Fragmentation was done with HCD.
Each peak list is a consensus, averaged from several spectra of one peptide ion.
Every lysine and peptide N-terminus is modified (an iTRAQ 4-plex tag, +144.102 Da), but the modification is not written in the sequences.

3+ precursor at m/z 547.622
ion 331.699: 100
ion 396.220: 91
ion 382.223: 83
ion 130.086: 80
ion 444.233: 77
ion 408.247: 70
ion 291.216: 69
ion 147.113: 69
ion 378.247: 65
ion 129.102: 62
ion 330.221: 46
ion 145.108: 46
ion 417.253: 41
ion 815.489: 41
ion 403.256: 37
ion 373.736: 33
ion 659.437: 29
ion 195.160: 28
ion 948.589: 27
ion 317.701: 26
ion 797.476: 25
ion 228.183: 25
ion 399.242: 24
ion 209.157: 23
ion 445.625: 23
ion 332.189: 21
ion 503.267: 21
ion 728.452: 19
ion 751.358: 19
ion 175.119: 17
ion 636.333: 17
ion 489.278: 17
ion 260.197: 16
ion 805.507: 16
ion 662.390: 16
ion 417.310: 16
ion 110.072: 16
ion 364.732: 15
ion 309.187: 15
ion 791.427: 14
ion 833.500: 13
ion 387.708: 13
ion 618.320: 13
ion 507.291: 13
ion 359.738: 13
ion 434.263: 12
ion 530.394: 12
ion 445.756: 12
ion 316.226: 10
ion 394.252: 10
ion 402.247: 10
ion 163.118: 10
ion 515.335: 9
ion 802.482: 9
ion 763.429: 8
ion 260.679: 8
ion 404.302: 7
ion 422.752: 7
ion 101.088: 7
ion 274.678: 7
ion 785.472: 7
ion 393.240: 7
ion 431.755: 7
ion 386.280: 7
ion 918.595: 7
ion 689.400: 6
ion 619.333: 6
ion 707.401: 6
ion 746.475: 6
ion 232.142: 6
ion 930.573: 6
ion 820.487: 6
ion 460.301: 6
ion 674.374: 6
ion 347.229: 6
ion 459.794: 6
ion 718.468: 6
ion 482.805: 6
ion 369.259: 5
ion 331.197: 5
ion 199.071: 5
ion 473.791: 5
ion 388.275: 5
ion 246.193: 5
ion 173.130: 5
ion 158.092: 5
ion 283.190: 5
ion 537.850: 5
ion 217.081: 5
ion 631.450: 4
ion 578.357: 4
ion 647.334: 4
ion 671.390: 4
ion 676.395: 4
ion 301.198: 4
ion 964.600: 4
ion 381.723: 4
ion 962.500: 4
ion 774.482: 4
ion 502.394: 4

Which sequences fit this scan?
#1 KMNEVDEESK (confidence 99%)

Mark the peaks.
  291.216 y1
  378.247 y2
  507.291 y3
  636.333 y4
  751.358 y5
  417.310 b1
  209.157 b1++
  274.678 b2++
  662.390 b3
  331.699 b3++
  791.427 b4
  396.220 b4++
  445.756 b5++
  503.267 b6++
  489.278 y3-H2O
  618.320 y4-H2O
  387.708 b4-NH3++
  763.429 a4
  145.108 tag ion
  619.333 y4-H2O 13C

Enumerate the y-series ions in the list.
y1, y2, y3, y4 and y5.

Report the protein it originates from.
Heat shock 70 kDa protein 6, chloroplastic (HSP70-6, Q9STW6), residues 152 to 161.

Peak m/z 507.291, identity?
The peak at m/z 507.291 belongs to y3, i.e. the last 3 residues (ESK), charge 1+.